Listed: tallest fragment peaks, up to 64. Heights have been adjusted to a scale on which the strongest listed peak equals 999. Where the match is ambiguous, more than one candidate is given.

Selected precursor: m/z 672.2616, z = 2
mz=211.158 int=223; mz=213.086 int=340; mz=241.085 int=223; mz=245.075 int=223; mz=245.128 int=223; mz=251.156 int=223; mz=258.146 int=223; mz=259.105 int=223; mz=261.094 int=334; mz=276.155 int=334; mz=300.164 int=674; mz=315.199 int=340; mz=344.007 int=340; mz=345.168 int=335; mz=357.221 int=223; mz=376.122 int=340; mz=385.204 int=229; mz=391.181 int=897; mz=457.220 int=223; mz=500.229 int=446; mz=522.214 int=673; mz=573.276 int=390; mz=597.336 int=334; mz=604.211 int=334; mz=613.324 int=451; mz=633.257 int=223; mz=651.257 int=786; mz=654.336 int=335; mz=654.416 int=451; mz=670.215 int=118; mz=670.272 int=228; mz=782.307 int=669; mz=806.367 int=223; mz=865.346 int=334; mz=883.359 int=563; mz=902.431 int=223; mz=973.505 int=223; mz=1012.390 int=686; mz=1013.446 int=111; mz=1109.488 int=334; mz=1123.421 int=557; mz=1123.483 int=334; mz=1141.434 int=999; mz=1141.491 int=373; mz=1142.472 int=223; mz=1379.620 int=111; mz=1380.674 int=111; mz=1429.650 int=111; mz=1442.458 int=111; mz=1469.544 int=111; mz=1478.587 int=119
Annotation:
276.155 y2 +EK
391.181 y3 +D
522.214 y4 +M
651.257 y5 +E
782.307 y6 +M
883.359 y7 +T
1012.390 y8 +E
1141.434 y9 +E
258.146 y2-H2O
633.257 y5-H2O
865.346 y7-H2O
1123.421 y9-H2O
Proposed peptides:
- AMEETMEMDEK [99%]
Mods: none
Elemental formula: C52H86N12O23S3
Calculated monoisotopic mass: 1342.5091 Da
Mass error: -0.3 ppm
Bond coverage: 8 of 10
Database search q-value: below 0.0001
From protein: UMP-CMP kinase (CMPK1, A0A060VN21)
Position in protein: 98-108
Precursor neutral mass: 1342.509 Da
Stretches of unproven order: A1-M2, E10-K11

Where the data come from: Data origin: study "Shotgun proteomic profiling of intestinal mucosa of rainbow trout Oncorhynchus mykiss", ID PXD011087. Organism of origin: Oncorhynchus mykiss. The peptides come from proteins digested with trypsin. MS/MS acquired on TripleTOF 5600.